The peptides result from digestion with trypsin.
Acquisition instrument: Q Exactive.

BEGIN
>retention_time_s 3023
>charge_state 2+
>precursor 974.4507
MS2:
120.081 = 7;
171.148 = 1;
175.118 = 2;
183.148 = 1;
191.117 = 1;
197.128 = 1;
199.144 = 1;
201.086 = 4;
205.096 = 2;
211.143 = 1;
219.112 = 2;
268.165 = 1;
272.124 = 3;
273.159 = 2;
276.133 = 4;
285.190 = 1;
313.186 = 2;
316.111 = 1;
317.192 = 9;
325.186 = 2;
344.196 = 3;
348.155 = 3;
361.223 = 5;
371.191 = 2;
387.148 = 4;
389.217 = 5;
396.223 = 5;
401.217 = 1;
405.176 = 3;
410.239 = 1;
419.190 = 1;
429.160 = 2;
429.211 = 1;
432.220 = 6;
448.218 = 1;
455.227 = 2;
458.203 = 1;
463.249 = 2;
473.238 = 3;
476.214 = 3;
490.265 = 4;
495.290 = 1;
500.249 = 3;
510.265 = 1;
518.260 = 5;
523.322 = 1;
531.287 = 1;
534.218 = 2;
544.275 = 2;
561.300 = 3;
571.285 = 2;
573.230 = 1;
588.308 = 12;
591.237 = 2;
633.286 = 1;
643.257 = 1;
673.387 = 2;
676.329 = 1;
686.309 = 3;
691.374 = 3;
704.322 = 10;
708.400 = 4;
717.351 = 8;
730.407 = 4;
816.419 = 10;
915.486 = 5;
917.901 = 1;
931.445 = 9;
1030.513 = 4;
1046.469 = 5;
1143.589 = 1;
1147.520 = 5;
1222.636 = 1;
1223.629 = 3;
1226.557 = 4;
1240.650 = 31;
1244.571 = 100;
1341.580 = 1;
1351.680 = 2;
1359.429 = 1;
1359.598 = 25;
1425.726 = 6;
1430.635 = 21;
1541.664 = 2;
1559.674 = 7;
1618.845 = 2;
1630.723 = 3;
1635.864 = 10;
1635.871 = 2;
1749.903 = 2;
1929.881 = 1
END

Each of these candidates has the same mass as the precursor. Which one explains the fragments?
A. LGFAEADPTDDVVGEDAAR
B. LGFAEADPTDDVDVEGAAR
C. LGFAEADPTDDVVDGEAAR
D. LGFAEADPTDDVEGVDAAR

Answer: D
Matched b and y ion counts: 17 for A, 16 for B, 16 for C and 19 for D.

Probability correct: 99%
Annotation: 120.081 is immonium F; 175.118 is y1; 191.117 is int. FA-CO; 201.086 is int. AE; 205.096 is int. GF; 219.112 is int. FA; 272.124 is int. AEA; 276.133 is int. GFA; 316.111 is int. EAD; 317.192 is y3; 348.155 is int. FAE; 361.223 is a4; 387.148 is int. AEAD; 389.217 is b4; 405.176 is int. GFAE; 419.190 is int. FAEA; 429.160 is int. DPTD; 432.220 is y4; 490.265 is a5; 500.249 is b5-H2O; 518.260 is b5; 531.287 is y5; 571.285 is b6-H2O; 588.308 is y6; 676.329 is a7; 686.309 is b7-H2O; 704.322 is b7; 717.351 is y7; 816.419 is y8; 917.901 is y18++; 931.445 is y9; 1046.469 is y10; 1147.520 is y11; 1226.557 is y12-H2O; 1244.571 is y12; 1341.580 is y13-H2O; 1359.598 is y13; 1430.635 is y14; 1541.664 is y15-H2O; 1559.674 is y15; 1630.723 is y16
Looks chimeric with: VVNPLGQPIDGQGPINTTK (2+), giving 199.144 is b2; 313.186 is b3; 410.239 is b4; 463.249 is y4; 523.322 is b5; 673.387 is y6; 708.400 is b7; 730.407 is y7; 915.486 is y9; 1030.513 is y10; 1240.650 is y12; 1425.726 is y14; 1635.864 is y16; 1749.903 is y17